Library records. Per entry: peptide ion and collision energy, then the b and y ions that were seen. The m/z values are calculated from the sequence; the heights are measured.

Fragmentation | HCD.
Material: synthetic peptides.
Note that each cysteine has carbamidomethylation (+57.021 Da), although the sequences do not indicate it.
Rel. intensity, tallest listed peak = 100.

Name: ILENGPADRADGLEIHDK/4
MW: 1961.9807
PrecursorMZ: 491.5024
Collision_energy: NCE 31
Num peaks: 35
147.11 21 y1
200.10 2 y3++
227.18 43 b2
256.64 8 y4++
262.14 31 y2
321.17 2 y5++
356.22 2 b3
377.71 5 y6++
399.20 53 y3
406.22 8 y7++
463.73 5 y8++
479.58 47 y13+++
498.58 11 y14+++
499.25 6 y9++
512.28 41 y4
527.28 2 b5
577.30 14 y10++
579.61 2 y16+++
605.30 1 b12++
606.30 5 b17+++
617.31 5 y17+++
634.82 43 y11++
641.33 37 y5
661.84 7 b13++
670.33 75 y12++
718.86 69 y13++
747.37 100 y14++
754.41 5 y6
804.39 81 y15++
810.40 5 b8
811.43 22 y7
868.91 19 y16++
925.46 6 y17++
926.46 8 y8
1209.59 8 b12

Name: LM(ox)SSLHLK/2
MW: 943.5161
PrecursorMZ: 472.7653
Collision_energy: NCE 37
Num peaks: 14
147.11 42 y1
260.20 39 y2
261.13 28 b2
342.71 1 y6++
343.17 2 b6++
348.16 5 b3
397.26 55 y3
416.22 6 y7++
435.19 9 b4
548.27 6 b5
597.37 27 y5
684.40 100 y6
685.33 6 b6
831.44 27 y7

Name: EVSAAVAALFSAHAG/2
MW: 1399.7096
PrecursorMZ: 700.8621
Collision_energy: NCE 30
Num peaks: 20
147.08 5 y2
229.12 39 b2
284.14 41 y3
316.15 13 b3
355.17 15 y4
387.19 12 b4
442.20 33 y5
458.22 48 b5
472.25 10 y10++
557.29 11 b6
589.27 46 y6
628.33 7 b7
699.37 13 b8
702.36 32 y7
773.39 43 y8
844.43 100 y9
943.50 58 y10
1014.54 33 y11
1085.57 10 y12
1172.61 39 y13

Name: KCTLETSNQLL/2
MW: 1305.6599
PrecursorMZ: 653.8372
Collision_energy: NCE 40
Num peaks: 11
132.10 26 y1
245.19 47 y2
289.13 27 b2
390.18 27 b3
503.26 68 b4
531.75 16 b9++
632.31 100 b5
733.35 69 b6
820.39 43 b7
934.43 29 b8
1062.49 33 b9

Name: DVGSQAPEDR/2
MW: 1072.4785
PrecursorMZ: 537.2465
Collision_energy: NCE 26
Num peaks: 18
175.12 4 y1
215.10 33 b2
272.12 13 b3
290.15 4 y2
358.17 9 y6++
359.16 10 b4
401.69 3 y7++
419.19 1 y3
430.20 9 y8++
479.73 2 y9++
487.21 5 b5
516.24 70 y4
558.25 14 b6
587.28 51 y5
715.34 26 y6
784.35 1 b8
802.37 15 y7
859.39 100 y8

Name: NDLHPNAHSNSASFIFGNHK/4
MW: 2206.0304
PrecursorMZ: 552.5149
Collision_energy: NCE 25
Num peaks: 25
147.11 4 y1
228.12 4 y4++
230.08 9 b2
301.66 23 y5++
343.16 4 b3
358.20 16 y6++
420.19 3 b12+++
455.24 37 y4
480.22 12 b4
544.26 9 y15+++
576.61 35 y16+++
577.27 4 b5
594.26 8 b11++
602.30 100 y5
622.30 36 y17+++
629.78 14 b12++
654.82 10 y12++
659.99 19 y18+++
673.30 70 b13++
698.34 10 y19+++
715.39 20 y6
746.83 53 b14++
803.37 23 b15++
864.42 10 y16++
949.49 3 y8

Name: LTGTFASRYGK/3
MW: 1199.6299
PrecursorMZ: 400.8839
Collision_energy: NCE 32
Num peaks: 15
147.11 48 y1
204.13 15 y2
215.14 26 b2
341.19 7 y6++
367.20 13 y3
414.72 63 y7++
465.25 27 y8++
493.76 50 y9++
523.30 9 y4
544.28 34 y10++
610.33 64 y5
681.37 100 y6
828.44 61 y7
929.48 8 y8
986.51 5 y9

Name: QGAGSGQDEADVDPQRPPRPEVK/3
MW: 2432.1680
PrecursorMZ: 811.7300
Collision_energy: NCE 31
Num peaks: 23
147.11 2 y1
186.09 8 b2
246.18 2 y2
257.12 6 b3
314.15 1 b4
401.18 2 b5
458.20 3 b6
472.28 2 y4
602.35 100 y10++
659.86 3 y11++
709.40 17 y12++
766.91 9 y13++
802.43 17 y14++
822.48 6 y7
866.95 17 y15++
924.47 29 y16++
988.50 7 y17++
1017.01 26 y18++
1060.52 5 y19++
1089.03 9 y20++
1124.55 7 y21++
1153.06 3 y22++
1203.70 8 y10

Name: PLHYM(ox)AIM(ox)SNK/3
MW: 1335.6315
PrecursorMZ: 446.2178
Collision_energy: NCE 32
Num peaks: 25
147.11 26 y1
174.61 2 b3++
211.14 4 b2
256.14 22 b4++
261.16 25 y2
304.66 7 y5++
329.65 100 b5++
348.20 89 b3
365.17 51 b6++
413.69 1 y7++
421.72 8 b7++
495.22 98 y4
495.23 98 y8++
495.23 98 b8++
511.27 39 b4
563.75 13 y9++
608.31 28 y5
620.30 11 y10++
658.30 35 b5
679.34 36 y6
729.34 76 b6
826.38 7 y7
842.42 16 b7
989.44 11 y8
989.46 11 b8

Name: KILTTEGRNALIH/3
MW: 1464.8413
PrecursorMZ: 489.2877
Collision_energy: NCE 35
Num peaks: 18
156.08 100 y1
242.19 4 b2
269.16 13 y2
355.27 1 b3
390.73 5 y7++
505.77 5 y9++
542.81 5 b10++
556.30 15 y10++
567.32 1 y5
599.35 5 b11++
612.84 24 y11++
655.89 1 b12++
669.38 8 y12++
780.45 3 y7
909.49 3 y8
1010.54 5 y9
1111.59 6 y10
1197.69 2 b11

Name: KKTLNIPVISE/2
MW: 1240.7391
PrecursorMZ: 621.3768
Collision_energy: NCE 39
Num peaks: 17
148.06 49 y1
235.09 100 y2
257.20 12 b2
348.18 7 y3
349.73 2 b6++
358.24 2 b3
398.26 14 b7++
447.79 6 b8++
471.33 5 b4
504.33 1 b9++
544.30 7 y5
585.37 9 b5
698.46 42 b6
795.51 4 b7
894.58 33 b8
1007.66 6 b9
1094.69 1 b10

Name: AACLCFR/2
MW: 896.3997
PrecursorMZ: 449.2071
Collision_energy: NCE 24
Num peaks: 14
143.08 34 b2
175.12 7 y1
298.15 1 y4++
303.11 33 b3
322.19 13 y2
378.17 95 y5++
413.69 17 y6++
416.20 2 b4
482.22 70 y3
576.23 1 b5
595.30 85 y4
723.30 1 b6
755.33 100 y5
826.37 9 y6

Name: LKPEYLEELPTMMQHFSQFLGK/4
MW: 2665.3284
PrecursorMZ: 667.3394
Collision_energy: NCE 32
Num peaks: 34
147.11 5 y1
204.13 21 y2
242.19 11 b2
317.22 10 y3
372.72 1 b6++
437.24 1 b7++
464.29 7 y4
482.26 3 y8++
501.76 3 b8++
517.92 28 y13+++
555.61 1 y14+++
558.30 1 b9++
592.35 1 y5
611.81 5 y10++
614.30 2 b15+++
631.34 5 b5
677.33 15 y11++
679.38 12 y6
727.85 20 y12++
744.43 4 b6
776.38 100 y13++
788.39 3 b13++
826.45 14 y7
832.92 5 y14++
897.44 3 y15++
961.96 2 y16++
963.50 14 y8
1002.51 35 b8
1091.56 6 y9
1115.60 6 b9
1222.60 5 y10
1353.64 3 y11
1454.69 2 y12
1551.74 2 y13